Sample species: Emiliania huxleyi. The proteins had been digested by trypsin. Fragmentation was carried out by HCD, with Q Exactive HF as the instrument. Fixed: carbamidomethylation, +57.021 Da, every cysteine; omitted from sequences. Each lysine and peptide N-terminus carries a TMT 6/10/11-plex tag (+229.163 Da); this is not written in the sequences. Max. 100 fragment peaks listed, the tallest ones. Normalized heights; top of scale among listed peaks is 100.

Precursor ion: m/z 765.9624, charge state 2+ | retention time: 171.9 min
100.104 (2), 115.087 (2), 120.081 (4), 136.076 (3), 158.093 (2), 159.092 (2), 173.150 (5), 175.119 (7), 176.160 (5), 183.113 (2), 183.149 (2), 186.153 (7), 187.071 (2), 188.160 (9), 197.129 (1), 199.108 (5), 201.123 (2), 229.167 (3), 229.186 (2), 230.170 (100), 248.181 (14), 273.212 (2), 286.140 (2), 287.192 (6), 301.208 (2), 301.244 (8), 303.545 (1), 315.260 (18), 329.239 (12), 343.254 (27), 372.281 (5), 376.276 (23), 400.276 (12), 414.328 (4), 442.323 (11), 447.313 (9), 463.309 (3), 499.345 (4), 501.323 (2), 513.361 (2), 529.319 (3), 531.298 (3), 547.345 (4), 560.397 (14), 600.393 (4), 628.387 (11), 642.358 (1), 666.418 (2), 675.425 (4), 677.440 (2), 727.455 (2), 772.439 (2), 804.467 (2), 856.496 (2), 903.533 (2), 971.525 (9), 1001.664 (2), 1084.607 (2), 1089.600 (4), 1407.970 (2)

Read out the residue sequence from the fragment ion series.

Precursor (2+) at m/z 765.9624: neutral mass 1529.910 Da.

y ions: C-terminus first, starting mass water plus a proton (19.018):
y1 376.276: +357.258 = K(+229.16)
y2 447.313: +71.037 = A
y3 560.397: +113.084 = L/I
y4 675.425: +115.028 = D
y5 804.467: +129.042 = E
y6 903.533: +99.066 = V
y? 1089.600: +186.067 = a gap (could be W, or A + D, or E + G, in either order)
Going from the last y ion to the whole peptide (MH+): 441.32 = a gap (could be L/I + V, after taking off the terminal +229.16, in either order)

The b-ion series, read from the N-terminus, with a start of 1.007 (one proton):
b1 343.254: +342.247 = L/I with the terminal +229.16
b2 442.323: +99.069 = V
b3 499.345: +57.022 = G
b4 628.387: +129.042 = E
b5 727.455: +99.068 = V
b6 856.496: +129.041 = E
b7 971.525: +115.029 = D
b8 1084.607: +113.082 = L/I
The gap from the last b ion to the whole peptide (MH+, less water) is 428.30, which corresponds to a gap (could be A + K(+229.16), in either order)

Peptide matched to the spectrum: LVGEVEDLAK, computed mass 1529.907 Da. The mass differences alone cannot distinguish L from I.

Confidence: high, 99%
Fragment assignments:
* 230.170 = tag ion
* 286.140 = internal VGE
* 315.260 = a1
* 343.254 = b1
* 376.276 = y1
* 414.328 = a2
* 442.323 = b2
* 447.313 = y2
* 499.345 = b3
* 560.397 = y3
* 600.393 = a4
* 628.387 = b4
* 675.425 = y4
* 727.455 = b5
* 804.467 = y5
* 856.496 = b6
* 903.533 = y6
* 971.525 = b7
* 1084.607 = b8
* 1089.600 = y8